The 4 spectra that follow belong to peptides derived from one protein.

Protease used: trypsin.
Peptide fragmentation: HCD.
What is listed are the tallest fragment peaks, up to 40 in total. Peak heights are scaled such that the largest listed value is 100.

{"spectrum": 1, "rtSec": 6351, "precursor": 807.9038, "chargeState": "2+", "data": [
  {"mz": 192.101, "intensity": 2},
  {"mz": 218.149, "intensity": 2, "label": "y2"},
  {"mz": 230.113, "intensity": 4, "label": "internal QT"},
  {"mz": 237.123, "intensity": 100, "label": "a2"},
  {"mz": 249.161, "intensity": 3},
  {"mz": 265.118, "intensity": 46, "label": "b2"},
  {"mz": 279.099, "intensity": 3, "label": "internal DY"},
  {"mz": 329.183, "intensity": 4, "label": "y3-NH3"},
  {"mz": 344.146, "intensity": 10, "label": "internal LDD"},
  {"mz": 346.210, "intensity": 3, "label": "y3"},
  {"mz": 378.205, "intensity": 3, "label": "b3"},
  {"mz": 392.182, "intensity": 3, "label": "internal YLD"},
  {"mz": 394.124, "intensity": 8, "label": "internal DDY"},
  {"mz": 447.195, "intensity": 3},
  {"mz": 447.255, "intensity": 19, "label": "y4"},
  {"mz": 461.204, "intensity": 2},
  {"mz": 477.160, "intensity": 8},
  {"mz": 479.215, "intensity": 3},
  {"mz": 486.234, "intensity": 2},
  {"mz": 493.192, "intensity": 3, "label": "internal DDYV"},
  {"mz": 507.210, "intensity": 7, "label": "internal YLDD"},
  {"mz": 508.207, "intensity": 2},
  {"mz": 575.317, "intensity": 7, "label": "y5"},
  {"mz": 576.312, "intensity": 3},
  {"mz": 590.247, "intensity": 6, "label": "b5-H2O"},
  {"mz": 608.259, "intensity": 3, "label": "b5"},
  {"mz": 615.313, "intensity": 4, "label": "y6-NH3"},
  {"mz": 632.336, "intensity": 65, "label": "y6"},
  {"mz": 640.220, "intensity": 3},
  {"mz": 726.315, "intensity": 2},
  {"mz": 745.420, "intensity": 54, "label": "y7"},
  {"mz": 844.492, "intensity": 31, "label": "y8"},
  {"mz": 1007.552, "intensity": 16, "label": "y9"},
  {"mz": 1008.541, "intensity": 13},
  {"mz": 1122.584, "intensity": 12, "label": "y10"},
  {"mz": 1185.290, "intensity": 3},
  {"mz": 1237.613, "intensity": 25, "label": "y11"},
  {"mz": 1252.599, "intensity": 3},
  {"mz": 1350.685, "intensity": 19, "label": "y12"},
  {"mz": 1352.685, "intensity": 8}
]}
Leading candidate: TYLDDYVIGQTQAK (prob. 99%)

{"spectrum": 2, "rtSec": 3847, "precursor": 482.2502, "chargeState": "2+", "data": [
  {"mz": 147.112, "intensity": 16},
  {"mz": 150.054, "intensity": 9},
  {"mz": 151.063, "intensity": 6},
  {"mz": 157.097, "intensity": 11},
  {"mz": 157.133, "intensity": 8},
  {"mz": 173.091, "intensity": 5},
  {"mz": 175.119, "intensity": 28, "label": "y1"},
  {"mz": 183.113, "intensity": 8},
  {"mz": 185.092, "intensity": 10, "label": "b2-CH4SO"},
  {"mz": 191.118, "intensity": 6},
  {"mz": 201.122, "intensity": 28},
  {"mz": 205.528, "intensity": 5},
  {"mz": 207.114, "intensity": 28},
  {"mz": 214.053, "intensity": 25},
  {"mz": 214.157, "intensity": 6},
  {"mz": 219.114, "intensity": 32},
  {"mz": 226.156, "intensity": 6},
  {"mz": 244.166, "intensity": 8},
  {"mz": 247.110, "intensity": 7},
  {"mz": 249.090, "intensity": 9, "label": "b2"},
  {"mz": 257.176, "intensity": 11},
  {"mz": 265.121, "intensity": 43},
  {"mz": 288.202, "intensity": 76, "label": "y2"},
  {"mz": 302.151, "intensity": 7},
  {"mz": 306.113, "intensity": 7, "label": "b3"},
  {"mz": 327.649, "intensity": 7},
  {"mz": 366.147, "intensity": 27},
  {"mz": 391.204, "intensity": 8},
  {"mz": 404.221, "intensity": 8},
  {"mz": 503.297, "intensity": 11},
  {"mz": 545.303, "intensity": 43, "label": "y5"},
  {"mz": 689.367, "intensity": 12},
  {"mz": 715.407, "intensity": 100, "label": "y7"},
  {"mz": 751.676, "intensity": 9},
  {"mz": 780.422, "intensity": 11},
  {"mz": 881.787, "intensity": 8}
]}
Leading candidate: TM[+15.9949]GIAADIR (prob. 99%)

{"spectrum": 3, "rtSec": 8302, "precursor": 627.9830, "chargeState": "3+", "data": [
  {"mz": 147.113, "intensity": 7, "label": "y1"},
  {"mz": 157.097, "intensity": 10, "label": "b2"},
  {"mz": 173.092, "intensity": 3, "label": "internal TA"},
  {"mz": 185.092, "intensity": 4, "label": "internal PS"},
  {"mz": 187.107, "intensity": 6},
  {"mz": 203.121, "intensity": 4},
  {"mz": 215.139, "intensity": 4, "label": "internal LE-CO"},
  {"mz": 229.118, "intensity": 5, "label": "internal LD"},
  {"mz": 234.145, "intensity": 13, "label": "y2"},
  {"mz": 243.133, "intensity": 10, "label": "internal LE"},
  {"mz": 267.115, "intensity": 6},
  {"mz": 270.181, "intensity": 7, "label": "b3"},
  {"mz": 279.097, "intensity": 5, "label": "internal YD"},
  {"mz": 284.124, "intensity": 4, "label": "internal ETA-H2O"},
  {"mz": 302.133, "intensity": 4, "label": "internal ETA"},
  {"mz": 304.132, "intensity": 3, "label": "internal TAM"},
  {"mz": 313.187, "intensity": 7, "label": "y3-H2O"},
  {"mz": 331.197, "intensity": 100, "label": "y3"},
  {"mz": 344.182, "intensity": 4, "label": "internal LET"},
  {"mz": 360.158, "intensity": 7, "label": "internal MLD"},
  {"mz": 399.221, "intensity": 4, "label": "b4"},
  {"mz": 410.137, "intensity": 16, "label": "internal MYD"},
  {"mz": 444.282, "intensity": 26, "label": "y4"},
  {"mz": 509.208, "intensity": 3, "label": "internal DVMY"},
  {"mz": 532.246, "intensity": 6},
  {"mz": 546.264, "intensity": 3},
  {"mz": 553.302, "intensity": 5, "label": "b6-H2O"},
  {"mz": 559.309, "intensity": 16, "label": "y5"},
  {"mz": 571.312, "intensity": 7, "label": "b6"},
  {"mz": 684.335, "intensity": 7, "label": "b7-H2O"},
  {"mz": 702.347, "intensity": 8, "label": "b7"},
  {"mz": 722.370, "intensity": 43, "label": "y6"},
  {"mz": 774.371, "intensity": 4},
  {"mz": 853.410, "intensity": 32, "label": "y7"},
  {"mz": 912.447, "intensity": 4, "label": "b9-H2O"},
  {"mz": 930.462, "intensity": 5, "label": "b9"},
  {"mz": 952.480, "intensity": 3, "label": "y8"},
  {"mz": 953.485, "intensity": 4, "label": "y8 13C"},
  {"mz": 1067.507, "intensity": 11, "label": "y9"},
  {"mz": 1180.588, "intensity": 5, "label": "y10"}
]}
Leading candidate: GVLETAMLDVMYDIPSK (prob. 99%)

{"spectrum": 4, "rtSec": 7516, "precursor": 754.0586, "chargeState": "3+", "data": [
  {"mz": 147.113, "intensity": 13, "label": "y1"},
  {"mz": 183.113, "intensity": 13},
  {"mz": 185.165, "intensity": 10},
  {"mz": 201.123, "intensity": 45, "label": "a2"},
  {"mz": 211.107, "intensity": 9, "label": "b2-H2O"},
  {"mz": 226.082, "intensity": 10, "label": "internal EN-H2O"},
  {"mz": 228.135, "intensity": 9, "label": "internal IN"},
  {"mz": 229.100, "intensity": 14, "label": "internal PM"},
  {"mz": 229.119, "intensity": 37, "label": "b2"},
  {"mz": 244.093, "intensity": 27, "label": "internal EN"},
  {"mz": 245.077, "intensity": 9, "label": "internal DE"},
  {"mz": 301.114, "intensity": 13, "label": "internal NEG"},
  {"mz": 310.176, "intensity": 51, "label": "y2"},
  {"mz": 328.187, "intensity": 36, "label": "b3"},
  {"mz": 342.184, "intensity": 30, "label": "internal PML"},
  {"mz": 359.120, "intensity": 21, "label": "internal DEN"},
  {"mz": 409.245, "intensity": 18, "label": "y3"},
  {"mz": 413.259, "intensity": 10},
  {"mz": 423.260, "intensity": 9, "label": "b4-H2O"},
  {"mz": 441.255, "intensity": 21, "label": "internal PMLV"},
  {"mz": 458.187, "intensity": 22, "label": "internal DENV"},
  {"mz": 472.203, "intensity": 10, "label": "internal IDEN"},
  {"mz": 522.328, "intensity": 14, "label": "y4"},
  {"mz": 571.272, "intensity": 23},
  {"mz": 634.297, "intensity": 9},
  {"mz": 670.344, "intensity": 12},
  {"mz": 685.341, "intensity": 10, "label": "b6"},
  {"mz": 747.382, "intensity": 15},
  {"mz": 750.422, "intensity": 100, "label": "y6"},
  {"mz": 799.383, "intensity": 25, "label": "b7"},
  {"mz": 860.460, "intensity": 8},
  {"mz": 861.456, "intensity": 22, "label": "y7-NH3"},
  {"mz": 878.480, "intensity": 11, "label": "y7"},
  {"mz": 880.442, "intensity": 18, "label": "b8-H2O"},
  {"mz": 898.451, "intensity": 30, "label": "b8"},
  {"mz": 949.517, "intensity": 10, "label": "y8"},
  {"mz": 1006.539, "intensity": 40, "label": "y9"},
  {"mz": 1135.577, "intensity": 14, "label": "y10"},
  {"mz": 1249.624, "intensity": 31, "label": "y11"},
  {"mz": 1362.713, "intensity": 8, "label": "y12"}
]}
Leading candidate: EVVIDENVINEGAQPMLVYK (prob. 99%)

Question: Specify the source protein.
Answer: ATP-dependent Clp protease ATP-binding subunit ClpX (clpX, Q6MH12, Bdellovibrio bacteriovorus).

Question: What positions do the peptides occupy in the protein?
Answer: TYLDDYVIGQTQAK (69-82), TMGIAADIR (266-274), GVLETAMLDVMYDIPSK (373-389), EVVIDENVINEGAQPMLVYK (394-413).

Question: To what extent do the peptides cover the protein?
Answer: 60 of 431 residues covered (14%).